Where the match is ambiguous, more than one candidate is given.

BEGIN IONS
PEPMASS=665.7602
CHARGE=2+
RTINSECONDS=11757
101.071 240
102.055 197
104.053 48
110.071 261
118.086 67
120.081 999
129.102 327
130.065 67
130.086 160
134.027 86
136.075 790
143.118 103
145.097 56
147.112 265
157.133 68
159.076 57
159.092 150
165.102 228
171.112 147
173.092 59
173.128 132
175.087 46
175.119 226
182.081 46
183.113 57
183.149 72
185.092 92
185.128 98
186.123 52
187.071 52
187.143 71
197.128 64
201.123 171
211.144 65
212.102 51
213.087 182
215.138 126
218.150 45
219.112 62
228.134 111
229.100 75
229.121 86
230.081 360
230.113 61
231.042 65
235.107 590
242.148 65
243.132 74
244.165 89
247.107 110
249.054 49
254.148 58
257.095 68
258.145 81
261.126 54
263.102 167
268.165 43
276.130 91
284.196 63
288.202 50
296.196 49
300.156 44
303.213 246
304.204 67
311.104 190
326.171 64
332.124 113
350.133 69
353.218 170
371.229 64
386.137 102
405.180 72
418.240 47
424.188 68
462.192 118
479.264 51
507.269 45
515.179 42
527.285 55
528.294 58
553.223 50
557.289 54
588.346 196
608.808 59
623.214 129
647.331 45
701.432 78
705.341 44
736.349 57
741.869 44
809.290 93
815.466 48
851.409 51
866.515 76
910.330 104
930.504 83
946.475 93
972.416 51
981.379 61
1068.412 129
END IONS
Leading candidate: DFSATWC(+58.01)GPC(+58.01)K
Chance of being right: 95%
Alternatives: none found
PTMs: carboxymethylation on C7 and carboxymethylation on C10; Formula: C57H79N13O20S2; Calculated mass: 1329.5006 Da; Matched intensity: 29%; Cleavages seen: 7 of 10; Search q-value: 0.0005; Specificity: one end was not made by the enzyme
Peak assignments:
120.08	Imm-F
235.11	a2
129.10	y1-H2O
147.11	y1
263.10	b2
130.09	y1-NH3
159.09	Imm-W
623.21	y5
1068.41	y9
332.12	b3-H2O
910.33	y7
809.29	y6
405.18	y3
350.13	b3
981.38	y8

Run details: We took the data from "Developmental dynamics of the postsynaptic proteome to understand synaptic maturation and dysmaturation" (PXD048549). Organisms in this study: Callithrix jacchus and Mus musculus. Recorded for this sample: health: normal; time: adult; extract: postsynaptic density fraction. Digestion enzyme: trypsin. Spectra were recorded on Q Exactive HF-X using HCD fragmentation.